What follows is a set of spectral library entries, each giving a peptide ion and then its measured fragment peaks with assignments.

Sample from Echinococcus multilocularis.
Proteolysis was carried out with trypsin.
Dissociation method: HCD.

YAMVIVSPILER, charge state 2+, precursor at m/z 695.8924
[
(136.076 1000) [imm. Y]
(926.566 834) [y8]
(235.108 799) [b2]
(813.483 731) [y7]
(235.144 538)
(714.414 461) [y6]
(366.148 391) [b3]
(207.113 350) [a2]
(263.139 322)
(1100.451 295)
(104.053 284) [imm. M]
(1025.640 278) [y9]
(175.119 245) [y1]
(627.385 228) [y5]
(120.081 223)
(185.165 216) [int. VI-CO]
(321.127 215)
(203.121 198) [int. MV-CO]
(231.116 187) [int. MV]
(213.160 151) [int. VI]
(465.216 146) [b4]
(550.727 144)
(233.165 138)
(817.322 133)
(437.224 131) [a4]
(1156.681 114) [y10]
(277.118 111)
(302.153 110) [int. AMV]
(657.293 106)
(229.119 103)
(302.659 99)
(237.134 97)
(110.072 96)
(249.125 90)
(1171.491 83)
(376.223 79)
(129.102 73)
(311.139 71)
(348.192 67)
(283.144 63)
(147.113 62)
(261.159 56)
(203.085 54) [int. AM]
(256.144 53)
(422.170 52)
(463.207 52)
(1003.393 51)
(1102.431 49)
(334.176 48)
(610.355 48) [y5-NH3]
(440.184 47)
(284.140 45)
(344.201 44) [int. MVI]
(600.264 43)
(1172.474 42)
(447.258 41)
(211.145 40) [int. PI]
(102.056 40) [imm. E]
(119.050 39)
(159.091 39)
(420.203 38)
(394.178 38)
(125.071 36)
(926.783 35)
]
Assignment confidence: firm